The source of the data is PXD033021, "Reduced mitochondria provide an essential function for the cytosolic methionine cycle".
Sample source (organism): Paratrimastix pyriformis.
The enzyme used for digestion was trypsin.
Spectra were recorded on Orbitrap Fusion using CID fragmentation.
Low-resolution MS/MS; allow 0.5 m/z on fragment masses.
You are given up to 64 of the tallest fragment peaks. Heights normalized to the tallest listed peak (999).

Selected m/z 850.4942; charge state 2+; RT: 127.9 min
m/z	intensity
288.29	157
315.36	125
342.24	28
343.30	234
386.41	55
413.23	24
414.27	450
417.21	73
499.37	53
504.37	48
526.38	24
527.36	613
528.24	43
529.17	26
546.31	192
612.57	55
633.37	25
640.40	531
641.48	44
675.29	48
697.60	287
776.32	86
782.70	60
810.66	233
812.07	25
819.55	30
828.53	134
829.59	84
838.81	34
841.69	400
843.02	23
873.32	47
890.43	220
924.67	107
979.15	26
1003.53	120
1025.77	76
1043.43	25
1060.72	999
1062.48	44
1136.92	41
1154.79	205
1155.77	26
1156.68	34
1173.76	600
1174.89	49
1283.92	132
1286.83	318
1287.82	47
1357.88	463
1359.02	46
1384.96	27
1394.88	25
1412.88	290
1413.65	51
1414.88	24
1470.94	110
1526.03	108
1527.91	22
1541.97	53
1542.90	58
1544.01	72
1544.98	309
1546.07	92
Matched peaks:
y2 288.29
y3 417.21
y4 546.31
y5 675.29
y6 776.32
y7 890.43
y8 1003.53
y9 1060.72
y10 1173.76
y11 1286.83
y12 1357.88
b1 343.30
b2 414.27
b3 527.36
b4 640.40
b5 697.60
b6 810.66
b7 924.67
b8 1025.77
b9 1154.79
b10 1283.92
b11 1412.88
b12 1526.03
y10-NH3 1156.68
b9-H2O 1136.92
b11-H2O 1394.88
a1 315.36
a2 386.41
a3 499.37
a4 612.57
a6 782.70
a11 1384.96
precursor-H2O 2+ 841.69
b3 M+1 528.24
b4 M+1 641.48
y10 M+1 1174.89
y11 M+1 1287.82
y12 M+1 1359.02
Putative IDs: {"(+229.16)-LALLGINTEEEIR": "99%"}
Modifications: a TMT 6/10/11-plex tag on the N-terminus
Elemental formula: C72[13C]4H131N18[15N]O24
Calculated mass: 1698.9719 Da
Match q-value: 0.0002
Protein match: 6-deoxyerythronolide-B synthase EryA1 (PAPYR_2110, A0ABQ8UUU9)
Protein positions: 4439-4451